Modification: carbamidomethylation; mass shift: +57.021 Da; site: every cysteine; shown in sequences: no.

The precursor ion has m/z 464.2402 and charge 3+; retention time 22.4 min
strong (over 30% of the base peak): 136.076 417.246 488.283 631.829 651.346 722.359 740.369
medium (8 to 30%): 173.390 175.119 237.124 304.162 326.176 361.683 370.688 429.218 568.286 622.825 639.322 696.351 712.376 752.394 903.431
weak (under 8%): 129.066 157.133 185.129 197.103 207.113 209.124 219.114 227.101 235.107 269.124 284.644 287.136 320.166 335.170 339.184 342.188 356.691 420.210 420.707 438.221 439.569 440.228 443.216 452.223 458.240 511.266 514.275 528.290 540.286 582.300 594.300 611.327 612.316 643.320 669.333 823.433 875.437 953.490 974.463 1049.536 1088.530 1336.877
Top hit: GAGRPEATYAIER
Certainty: 99%
Modifications: none; Chemical formula: C59H95N19O20; Precursor mass error: -0.9 ppm; Bond coverage: 9 of 12; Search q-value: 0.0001; Protein match: Carbon monoxide dehydrogenase large chain (cutL1, A0A0D8FW69); Position in protein: 373-385; Species: Ferrimicrobium acidiphilum; Precursor neutral mass: 1389.699 Da; Stretches of unproven order: G1-A2, G3-R4, P5-E6
Peak annotations:
ion	m/z
b2	129.066
imm Y	136.076
internal AI-CO	157.133
y1	175.119
internal AI	185.129
internal YA-CO	207.113
y3++	209.124
internal PE	227.101
internal YA	235.107
b6++	284.644
y2-NH3	287.136
y2	304.162
b7++	320.166
y5++	326.176
b4	342.188
b8-H2O++	361.683
b8++	370.688
y3	417.246
internal GRPE	440.228
b9-H2O++	443.216
b9++	452.223
precursor-H2O+++	458.240
y4	488.283
a6	540.286
b6	568.286
a7	611.327
y11-H2O++	622.825
y11++	631.829
b7	639.322
y5	651.346
a8	712.376
b8-H2O	722.359
b8	740.369
y6	752.394
y7	823.433
a9	875.437
b9	903.431
b10	974.463
y9	1049.536

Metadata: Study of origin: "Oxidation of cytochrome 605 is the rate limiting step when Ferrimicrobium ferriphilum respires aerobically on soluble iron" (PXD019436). Material from Ferrimicrobium acidiphilum DSM 19497 was analysed. Sample details: run type: fraction series; strain: DSM 19497; material: cells; fraction: basic reverse phase fraction 04. The proteins underwent trypsin digestion. Fragmentation was carried out by HCD, with Orbitrap Fusion as the instrument.